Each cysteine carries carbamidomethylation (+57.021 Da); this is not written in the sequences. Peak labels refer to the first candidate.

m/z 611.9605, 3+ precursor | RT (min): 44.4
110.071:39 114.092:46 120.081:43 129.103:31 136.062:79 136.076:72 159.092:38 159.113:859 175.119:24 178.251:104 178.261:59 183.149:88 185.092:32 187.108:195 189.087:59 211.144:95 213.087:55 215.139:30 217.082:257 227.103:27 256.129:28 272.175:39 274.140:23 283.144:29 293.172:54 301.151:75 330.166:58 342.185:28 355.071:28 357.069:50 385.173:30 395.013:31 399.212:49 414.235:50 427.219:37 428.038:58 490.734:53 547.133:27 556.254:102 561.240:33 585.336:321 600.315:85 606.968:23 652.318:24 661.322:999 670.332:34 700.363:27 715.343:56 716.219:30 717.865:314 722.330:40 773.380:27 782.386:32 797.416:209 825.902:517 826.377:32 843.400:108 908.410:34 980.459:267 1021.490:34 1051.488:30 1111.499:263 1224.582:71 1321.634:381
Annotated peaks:
  175.119 y1
  585.336 y5
  293.172 y5(2+)
  700.363 y6
  797.416 y7
  399.212 y7(2+)
  272.175 a2
  136.076 immonium Y
  159.092 immonium W
Proposed peptides:
#1 WISDYADSVPDPEALR (90%)
Mods: none
Elemental formula: C82H120N20O28
Mass error: +0.9 ppm
Intensity explained: 12%
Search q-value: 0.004
From protein: Ribosomal RNA-processing protein 7 homolog A (RRP7A, Q9Y3A4)
Position in protein: 155-170
Species: Homo sapiens
Precursor neutral mass: 1832.860 Da
Stretches of unproven order: W1-V9, P12-L15

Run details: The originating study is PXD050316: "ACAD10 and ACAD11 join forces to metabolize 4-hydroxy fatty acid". The material is from Homo sapiens. Recorded for this sample: material: cell lysate affinity pull-down; extract: anti-HA pull-down. The enzyme used for digestion was trypsin. Run on Orbitrap Fusion Lumos, fragmented with HCD.